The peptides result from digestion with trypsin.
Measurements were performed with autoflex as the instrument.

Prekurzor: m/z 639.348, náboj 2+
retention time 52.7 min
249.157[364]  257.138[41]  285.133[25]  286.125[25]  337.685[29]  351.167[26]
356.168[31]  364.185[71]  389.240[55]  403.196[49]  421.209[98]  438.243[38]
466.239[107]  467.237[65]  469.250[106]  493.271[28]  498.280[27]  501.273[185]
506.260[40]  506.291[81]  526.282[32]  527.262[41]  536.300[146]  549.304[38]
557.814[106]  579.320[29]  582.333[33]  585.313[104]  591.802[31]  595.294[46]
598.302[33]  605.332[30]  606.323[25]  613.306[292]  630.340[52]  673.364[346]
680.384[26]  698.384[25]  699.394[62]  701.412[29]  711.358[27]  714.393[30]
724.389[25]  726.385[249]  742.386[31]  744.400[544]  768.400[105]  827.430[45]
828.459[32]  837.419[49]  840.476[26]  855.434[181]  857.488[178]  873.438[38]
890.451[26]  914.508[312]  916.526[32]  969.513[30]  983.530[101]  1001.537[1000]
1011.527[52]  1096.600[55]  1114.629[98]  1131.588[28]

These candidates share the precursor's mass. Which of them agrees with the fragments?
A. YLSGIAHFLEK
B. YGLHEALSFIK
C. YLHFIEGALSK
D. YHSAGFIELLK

A, peptide YLSGIAHFLEK.

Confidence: 99%
Ions assigned:
mz,ion
389.240,y3+ +LEK
536.300,y4+ +F
673.364,y5+ +H
744.400,y6+ +A
857.488,y7+ +I
914.508,y8+ +G
1001.537,y9+ +S
501.273,y9++
1114.629,y10+ +L
557.814,y10++
364.185,b3+ +YLS
421.209,b4+ +G
605.332,b6+ +IA
742.386,b7+ +H
1131.588,b10+ +FLE
726.385,y6-H2O+
983.530,y9-H2O+
1096.600,y10-H2O+
549.304,y10-NH3++
403.196,b4-H2O+
249.157,a2+
714.393,a7+
630.340,precursor-H2O++
257.138,internal HF-CO
285.133,internal HF
356.168,internal AHF
527.262,internal HFLE